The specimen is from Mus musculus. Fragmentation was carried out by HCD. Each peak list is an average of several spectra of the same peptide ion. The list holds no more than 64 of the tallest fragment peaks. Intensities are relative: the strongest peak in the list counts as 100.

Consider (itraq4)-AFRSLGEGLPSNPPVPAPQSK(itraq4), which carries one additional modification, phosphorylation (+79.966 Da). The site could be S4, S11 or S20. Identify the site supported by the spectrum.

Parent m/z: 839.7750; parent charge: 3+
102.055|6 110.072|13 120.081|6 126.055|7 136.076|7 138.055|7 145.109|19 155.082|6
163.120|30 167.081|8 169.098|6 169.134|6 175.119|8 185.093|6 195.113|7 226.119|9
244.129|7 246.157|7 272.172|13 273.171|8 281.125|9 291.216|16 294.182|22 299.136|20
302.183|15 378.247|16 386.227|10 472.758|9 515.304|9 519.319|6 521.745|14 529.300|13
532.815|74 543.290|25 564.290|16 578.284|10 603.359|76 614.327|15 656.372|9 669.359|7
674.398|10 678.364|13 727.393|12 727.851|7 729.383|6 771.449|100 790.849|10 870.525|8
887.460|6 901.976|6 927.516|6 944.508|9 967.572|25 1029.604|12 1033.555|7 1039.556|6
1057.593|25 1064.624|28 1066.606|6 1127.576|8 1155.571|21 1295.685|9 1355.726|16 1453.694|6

b(8)++ at 521.745, b(9)++ at 578.284 and b(9)+ at 1155.571: consistent with S4, not with S11. The modification must be on S4, not on S20, to fit y(9)++ at 532.815, y(4)+ at 603.359 and y(6)+ at 771.449. Answer: S4 ((itraq4)-AFRS(ph)LGEGLPSNPPVPAPQSK(itraq4)).

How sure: confident, 99%
What each peak is: y(6)+ 771.449, y(4)+ 603.359, y(9)++ 532.815, y(9)+ 1064.624, b(9)-H3PO4+ 1057.593, y(8)+ 967.572, int PPV 294.182, b(9)+ 1155.571, int PSN 299.136, cleaved tag 145.109, b(12)-H3PO4+ 1355.726, y(1)+ 291.216, y(2)+ 378.247, y(4)++ 302.183, b(8)++ 521.745, b(9)-H3PO4++ 529.300, b(12)-H3PO4++ 678.364, y(5)+ 674.398, b(9)++ 578.284, y(6)++ 386.227, int PQ 226.119, int PSN-H2O 281.125, b(8)-H3PO4+ 944.508, b(8)-H3PO4++ 472.758, y(7)+ 870.525, int PS-H2O 167.081, a(9)+ 1127.576, int PP 195.113, immonium E 102.055, int PA 169.098, b(12)+ 1453.694, immonium F 120.081, b(3)+ 519.319, int PS 185.093